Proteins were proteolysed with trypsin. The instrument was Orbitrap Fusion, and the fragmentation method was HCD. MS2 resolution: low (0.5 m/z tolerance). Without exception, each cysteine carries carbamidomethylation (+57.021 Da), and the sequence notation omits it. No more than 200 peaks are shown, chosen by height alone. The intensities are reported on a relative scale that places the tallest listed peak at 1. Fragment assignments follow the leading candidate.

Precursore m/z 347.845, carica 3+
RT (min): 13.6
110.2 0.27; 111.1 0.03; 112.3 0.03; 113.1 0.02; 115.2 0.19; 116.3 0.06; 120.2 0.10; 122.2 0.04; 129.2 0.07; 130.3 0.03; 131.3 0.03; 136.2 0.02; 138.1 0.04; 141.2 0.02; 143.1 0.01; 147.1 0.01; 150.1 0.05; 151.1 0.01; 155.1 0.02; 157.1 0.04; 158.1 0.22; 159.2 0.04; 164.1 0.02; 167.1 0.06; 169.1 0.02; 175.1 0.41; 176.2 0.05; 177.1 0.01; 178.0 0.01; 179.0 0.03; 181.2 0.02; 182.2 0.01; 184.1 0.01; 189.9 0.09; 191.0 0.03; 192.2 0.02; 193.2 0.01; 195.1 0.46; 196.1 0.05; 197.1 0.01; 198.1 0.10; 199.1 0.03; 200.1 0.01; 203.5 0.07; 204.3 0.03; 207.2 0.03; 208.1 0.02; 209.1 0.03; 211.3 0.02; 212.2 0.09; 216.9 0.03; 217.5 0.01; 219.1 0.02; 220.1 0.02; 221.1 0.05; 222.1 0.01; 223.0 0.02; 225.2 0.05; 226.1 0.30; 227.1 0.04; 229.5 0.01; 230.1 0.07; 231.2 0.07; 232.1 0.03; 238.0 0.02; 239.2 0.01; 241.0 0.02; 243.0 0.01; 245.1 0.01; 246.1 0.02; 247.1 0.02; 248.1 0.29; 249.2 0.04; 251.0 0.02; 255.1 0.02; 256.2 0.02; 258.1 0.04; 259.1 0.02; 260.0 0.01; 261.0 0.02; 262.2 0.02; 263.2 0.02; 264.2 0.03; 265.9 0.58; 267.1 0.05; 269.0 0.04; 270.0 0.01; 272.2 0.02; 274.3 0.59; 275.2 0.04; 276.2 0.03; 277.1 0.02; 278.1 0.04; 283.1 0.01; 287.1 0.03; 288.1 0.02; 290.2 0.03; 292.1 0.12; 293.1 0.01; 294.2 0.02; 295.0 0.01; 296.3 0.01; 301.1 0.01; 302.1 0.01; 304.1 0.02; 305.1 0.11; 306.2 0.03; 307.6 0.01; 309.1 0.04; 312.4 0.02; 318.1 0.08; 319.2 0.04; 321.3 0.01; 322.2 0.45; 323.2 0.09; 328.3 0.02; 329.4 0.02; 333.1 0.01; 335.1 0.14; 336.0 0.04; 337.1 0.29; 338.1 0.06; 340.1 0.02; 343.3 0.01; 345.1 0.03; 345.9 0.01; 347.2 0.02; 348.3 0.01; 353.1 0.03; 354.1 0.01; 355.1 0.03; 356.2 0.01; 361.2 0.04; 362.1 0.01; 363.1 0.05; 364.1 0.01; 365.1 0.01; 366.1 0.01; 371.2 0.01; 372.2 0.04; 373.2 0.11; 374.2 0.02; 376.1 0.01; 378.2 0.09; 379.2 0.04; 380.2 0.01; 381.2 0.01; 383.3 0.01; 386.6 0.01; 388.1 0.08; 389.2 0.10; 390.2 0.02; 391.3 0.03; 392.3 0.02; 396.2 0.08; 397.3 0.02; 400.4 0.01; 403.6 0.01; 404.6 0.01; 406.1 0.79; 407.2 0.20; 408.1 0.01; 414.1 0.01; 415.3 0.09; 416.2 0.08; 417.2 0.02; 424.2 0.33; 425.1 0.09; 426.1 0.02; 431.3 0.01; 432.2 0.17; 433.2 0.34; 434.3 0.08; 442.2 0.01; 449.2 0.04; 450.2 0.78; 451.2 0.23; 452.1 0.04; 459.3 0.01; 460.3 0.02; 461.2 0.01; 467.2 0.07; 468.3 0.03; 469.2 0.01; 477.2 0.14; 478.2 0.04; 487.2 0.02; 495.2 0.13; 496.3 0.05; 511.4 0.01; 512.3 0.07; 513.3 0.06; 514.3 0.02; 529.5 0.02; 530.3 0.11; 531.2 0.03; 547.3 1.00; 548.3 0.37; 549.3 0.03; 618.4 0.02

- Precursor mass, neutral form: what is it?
  Taking the proton mass 1.00728 off the m/z and then multiplying by 3 gives 1040.513 Da.

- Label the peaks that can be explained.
  120.2 (imm(F)); 158.1 (y(1)-NH3); 175.1 (y(1)); 195.1 (b(2)); 248.1 (b(6) 2+ or b(3)-H2O); 274.3 (y(4) 2+); 305.1 (y(2)-NH3); 322.2 (y(2)); 337.1 (b(4)); 389.2 (y(7) 2+); 424.2 (y(8) 2+ or b(5)); 432.2 (y(3)-H2O); 450.2 (y(3)); 451.2 (y(3) 13C); 477.2 (b(6)-H2O); 478.2 (b(6)-H2O 13C); 495.2 (b(6)); 496.3 (b(6) 13C); 530.3 (y(4)-NH3); 531.2 (y(4)-NH3 13C); 547.3 (y(4)); 548.3 (y(4) 13C)

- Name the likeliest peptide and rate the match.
  1) HGAASAPQFR | 99%

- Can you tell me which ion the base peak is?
  The peak at m/z 547.3 is the ion y(4), which here means the last 4 residues (PQFR), charge 1+.

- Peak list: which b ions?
  b2, b4 and b6.

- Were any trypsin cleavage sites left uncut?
  None present.